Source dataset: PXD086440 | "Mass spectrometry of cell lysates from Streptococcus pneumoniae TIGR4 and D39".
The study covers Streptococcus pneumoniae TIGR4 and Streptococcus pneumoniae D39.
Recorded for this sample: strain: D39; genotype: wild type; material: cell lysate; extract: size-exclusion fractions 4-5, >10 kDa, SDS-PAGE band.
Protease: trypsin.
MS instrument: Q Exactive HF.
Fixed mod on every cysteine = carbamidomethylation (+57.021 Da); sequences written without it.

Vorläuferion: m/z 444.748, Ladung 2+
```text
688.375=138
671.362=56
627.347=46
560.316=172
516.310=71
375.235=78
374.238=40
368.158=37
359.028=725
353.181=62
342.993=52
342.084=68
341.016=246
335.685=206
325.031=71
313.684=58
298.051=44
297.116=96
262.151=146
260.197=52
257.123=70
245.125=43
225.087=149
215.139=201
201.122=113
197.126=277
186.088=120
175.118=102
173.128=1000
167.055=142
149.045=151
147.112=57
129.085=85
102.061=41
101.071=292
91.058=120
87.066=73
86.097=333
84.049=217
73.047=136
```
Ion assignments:
m/z 175.118: y1
m/z 262.151: y2
m/z 375.235: y3
m/z 560.316: y5
m/z 688.375: y6
m/z 201.122: b2
m/z 627.347: b6
m/z 245.125: y2-NH3
m/z 335.685: y6-H2O(2+)
m/z 173.128: a2
m/z 86.097: Imm-L/I
m/z 101.071: Imm-Q
Putative peptide: SIQGQLSR
Confidence: confident, 99%
Runners-up: none
Modified residues: none
Elemental formula: C36H65N13O13
Calculated monoisotopic mass: 887.4825 Da
Cleavages seen: 5 of 7
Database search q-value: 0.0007
Source protein: Tyrosine--tRNA ligase (tyrS, Q04I74)
Neutral mass: 887.481 Da